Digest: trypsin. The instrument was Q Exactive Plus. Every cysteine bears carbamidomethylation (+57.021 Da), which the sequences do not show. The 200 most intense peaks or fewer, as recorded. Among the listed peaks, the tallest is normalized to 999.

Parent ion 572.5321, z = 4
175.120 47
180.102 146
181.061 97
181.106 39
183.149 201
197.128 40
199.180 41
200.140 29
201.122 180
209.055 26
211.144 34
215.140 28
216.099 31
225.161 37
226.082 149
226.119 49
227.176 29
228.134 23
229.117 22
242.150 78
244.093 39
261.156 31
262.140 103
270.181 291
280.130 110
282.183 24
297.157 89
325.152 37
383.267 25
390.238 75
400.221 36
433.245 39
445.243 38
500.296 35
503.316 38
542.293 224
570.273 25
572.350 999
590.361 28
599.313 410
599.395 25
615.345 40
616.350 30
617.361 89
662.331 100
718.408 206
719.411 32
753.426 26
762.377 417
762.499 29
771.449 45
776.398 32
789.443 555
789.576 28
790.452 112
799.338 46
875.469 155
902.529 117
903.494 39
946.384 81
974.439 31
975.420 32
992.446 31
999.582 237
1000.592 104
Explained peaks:
m/z 262.140: y2
m/z 390.238: y3
m/z 503.316: y4
m/z 617.361: y5
m/z 718.408: y6
m/z 789.443: y7
m/z 902.529: y8
m/z 999.582: y9
m/z 500.296: y9^2
m/z 244.093: b2
m/z 226.082: b2-H2O
m/z 325.152: b3-H2O
m/z 992.446: b9-H2O
m/z 216.099: a2
m/z 282.183: int PLA
m/z 400.221: int LATN
m/z 719.411: y6 isotope
m/z 790.452: y7 isotope
m/z 1000.592: y9 isotope
Sequence: ENVDNLHTSMM(ox)PLATNLKDK
Confidence: about even
Lower-ranked matches: ENVDNLHTSM(ox)MPLATNLKDK [about even]
Positional isomers that this scan does not fully resolve.